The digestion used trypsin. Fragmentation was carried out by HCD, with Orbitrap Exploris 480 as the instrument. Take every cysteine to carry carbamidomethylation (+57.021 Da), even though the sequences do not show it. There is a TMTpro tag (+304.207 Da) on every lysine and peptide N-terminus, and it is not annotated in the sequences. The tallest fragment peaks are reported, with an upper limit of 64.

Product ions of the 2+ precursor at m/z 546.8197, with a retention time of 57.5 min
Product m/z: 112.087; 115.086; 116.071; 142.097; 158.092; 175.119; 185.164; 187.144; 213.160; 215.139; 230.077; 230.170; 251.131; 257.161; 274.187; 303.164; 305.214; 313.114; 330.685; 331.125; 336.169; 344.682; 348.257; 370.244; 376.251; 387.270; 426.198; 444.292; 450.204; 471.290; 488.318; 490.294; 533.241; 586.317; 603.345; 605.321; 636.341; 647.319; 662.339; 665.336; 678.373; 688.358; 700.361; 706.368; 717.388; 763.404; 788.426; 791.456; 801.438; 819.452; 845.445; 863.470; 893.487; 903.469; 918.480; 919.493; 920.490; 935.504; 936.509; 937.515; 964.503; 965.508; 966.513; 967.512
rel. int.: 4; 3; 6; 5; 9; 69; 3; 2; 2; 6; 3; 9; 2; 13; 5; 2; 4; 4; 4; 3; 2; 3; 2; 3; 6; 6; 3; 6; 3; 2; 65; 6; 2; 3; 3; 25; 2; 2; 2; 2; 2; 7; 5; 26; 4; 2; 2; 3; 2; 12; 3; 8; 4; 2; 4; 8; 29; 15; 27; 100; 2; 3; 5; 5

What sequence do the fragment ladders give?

The precursor's neutral mass is 1091.625 Da, given m/z 546.8197 and charge 2+.

The y-ion series, read from the C-terminus, with a start of 19.018 (water plus a proton):
y1 175.119: +156.101 = R
y2 274.187: +99.068 = V
y3 387.270: +113.083 = L/I
y4 488.318: +101.048 = T
y5 603.345: +115.027 = D
y6 717.388: +114.043 = N
Step from the final y ion to the whole peptide (MH+): 375.24 = A with the terminal +304.21

b-ion series, N-terminus onward, starting at 1.007 (a proton):
b1 376.251: +375.244 = A with the terminal +304.21
b2 490.294: +114.043 = N
b3 605.321: +115.027 = D
b4 706.368: +101.047 = T
b5 819.452: +113.084 = L/I
What remains between the final b ion and the whole peptide (MH+, less water)? 255.17 = a gap that could be R + V

Record: peptide ANDTLVR, matched; mass 1091.626 Da, calculated. The steps do not tell L from I, so the letters chosen there are not shown by the ladders.

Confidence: 99%
Peak annotations:
112.087 → immonium R-NH3
158.092 → y(1)-NH3
175.119 → y(1)
185.164 → internal LV-CO
187.144 → internal TL-CO
213.160 → internal LV
215.139 → internal TL
230.077 → internal ND
257.161 → y(2)-NH3
274.187 → y(2)
305.214 → whole tag
313.114 → internal NDT-H2O
331.125 → internal NDT
348.257 → a(1)
370.244 → y(3)-NH3
376.251 → b(1)
387.270 → y(3)
471.290 → y(4)-NH3
488.318 → y(4)
490.294 → b(2)
586.317 → y(5)-NH3
603.345 → y(5)
605.321 → b(3)
678.373 → a(4)
688.358 → b(4)-H2O
700.361 → y(6)-NH3
706.368 → b(4)
717.388 → y(6)
791.456 → a(5)
801.438 → b(5)-H2O
819.452 → b(5)